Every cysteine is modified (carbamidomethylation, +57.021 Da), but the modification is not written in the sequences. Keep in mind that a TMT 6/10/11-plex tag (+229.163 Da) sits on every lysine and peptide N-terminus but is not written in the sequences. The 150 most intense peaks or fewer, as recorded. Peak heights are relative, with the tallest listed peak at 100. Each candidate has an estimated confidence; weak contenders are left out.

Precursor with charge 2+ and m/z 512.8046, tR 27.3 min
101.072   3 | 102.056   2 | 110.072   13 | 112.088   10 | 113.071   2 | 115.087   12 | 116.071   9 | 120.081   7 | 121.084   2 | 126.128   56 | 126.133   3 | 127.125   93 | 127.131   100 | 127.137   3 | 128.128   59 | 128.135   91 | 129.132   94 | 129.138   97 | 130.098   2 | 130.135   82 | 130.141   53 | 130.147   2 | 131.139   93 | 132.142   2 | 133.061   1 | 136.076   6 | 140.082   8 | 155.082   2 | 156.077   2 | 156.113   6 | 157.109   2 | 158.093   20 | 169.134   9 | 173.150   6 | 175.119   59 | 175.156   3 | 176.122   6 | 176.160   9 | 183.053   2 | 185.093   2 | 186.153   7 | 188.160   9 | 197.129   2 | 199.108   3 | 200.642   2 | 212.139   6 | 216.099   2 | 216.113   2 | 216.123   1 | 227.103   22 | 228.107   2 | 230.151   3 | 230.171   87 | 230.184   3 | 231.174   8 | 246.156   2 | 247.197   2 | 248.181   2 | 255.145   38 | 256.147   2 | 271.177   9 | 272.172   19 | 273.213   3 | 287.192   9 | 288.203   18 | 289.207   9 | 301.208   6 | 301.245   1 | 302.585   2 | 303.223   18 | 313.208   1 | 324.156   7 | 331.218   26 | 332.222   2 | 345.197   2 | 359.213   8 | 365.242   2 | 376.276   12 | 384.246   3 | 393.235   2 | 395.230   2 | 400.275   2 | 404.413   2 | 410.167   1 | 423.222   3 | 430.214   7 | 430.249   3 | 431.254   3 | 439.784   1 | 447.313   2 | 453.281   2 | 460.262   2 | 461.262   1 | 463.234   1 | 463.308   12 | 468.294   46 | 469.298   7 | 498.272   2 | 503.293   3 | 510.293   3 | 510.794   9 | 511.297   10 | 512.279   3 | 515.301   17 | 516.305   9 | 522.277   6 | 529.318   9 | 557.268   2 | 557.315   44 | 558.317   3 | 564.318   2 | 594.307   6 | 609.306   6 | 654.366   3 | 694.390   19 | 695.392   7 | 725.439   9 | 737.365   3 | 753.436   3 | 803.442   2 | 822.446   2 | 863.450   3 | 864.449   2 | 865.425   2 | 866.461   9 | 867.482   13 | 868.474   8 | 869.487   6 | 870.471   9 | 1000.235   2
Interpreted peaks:
E immonium	102.056
R-NH3 immonium	112.088
tag reporter	126.128
tag reporter	126.133
tag reporter	127.125
tag reporter	127.131
tag reporter	127.137
tag reporter	128.128
tag reporter	128.135
tag reporter	129.132
tag reporter	129.138
tag reporter	130.135
tag reporter	130.141
tag reporter	130.147
tag reporter	131.139
tag reporter M+1	132.142
y1-H2O	157.109
y1-NH3	158.093
y1	175.119
y1 M+1	176.122
tag ion	230.171
tag ion M+1	231.174
y2-NH3	255.145
y2-NH3 M+1	256.147
y2	272.172
a1	303.223
int PEP	324.156
b1	331.218
b1 M+1	332.222
a2	400.275
int PEPV	423.222
y4	468.294
y4 M+1	469.298
a3	529.318
b3	557.315
b3 M+1	558.317
b4	654.366
y6	694.390
y6 M+1	695.392
a5	725.439
b5	753.436
Call: TPEPVPR
Assignment confidence: 0.90
Calculated monoisotopic mass: 1023.5916 Da
Mass error: +3.0 ppm
Share of listed intensity explained: 74%
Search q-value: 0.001
From protein: Septin-9 (Septin9, Q80UG5)
Position in protein: 143-149
Protein's organism: Mus musculus
Precursor neutral mass: 1023.595 Da
Residues the ladder does not order: P2-E3

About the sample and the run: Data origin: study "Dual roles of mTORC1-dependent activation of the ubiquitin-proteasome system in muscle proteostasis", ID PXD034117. organism=Mus musculus. Experimental condition: material: skeletal muscle. The peptides result from digestion with trypsin. Acquisition instrument: Q Exactive HF.